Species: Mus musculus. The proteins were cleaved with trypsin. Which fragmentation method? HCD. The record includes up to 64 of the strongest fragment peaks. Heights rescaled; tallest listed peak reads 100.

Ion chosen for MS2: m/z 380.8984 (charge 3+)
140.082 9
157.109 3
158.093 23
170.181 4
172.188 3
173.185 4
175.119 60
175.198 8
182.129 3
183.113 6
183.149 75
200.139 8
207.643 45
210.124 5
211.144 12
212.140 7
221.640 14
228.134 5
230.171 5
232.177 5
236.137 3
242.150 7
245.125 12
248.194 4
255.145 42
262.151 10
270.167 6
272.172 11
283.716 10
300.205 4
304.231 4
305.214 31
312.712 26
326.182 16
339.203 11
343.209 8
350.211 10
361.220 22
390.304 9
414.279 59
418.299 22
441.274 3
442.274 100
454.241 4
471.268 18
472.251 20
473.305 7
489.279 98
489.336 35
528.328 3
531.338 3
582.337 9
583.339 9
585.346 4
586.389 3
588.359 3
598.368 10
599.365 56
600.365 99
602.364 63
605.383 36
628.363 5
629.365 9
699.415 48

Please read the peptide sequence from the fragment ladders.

With a charge of 3+, the precursor at m/z 380.8984 amounts to 1139.673 Da as a neutral molecule.

y series (read from the C-terminus; start 19.018, water plus a proton):
y1 175.119: +156.101 = R
y2 262.151: +87.032 = S
y3 361.220: +99.069 = V
y4 489.279: +128.059 = Q
y5 602.364: +113.085 = L/I
y6 699.415: +97.051 = P
Last y -> MH+ (whole peptide): 441.27 = H with the terminal +304.21

Matched peptide: (+304.21)-HPIQVSR. Calculated mass: 1139.674 Da. The mass differences alone cannot distinguish L from I.

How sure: 0.99
Annotation: 157.11 -> y1-H2O, 158.09 -> y1-NH3, 175.12 -> y1, 183.15 -> internal PI-CO, 200.14 -> internal QV-CO, 211.14 -> internal PI, 221.64 -> b1^2, 228.13 -> internal QV, 236.14 -> y4-H2O^2, 242.15 -> internal IQ, 245.13 -> y2-NH3, 262.15 -> y2, 270.17 -> b2^2, 305.21 -> intact tag, 339.20 -> internal PIQ, 343.21 -> y3-H2O, 350.21 -> y6^2, 361.22 -> y3, 414.28 -> a1, 442.27 -> b1, 471.27 -> y4-H2O, 472.25 -> y4-NH3, 489.28 -> y4, 602.36 -> y5, 699.42 -> y6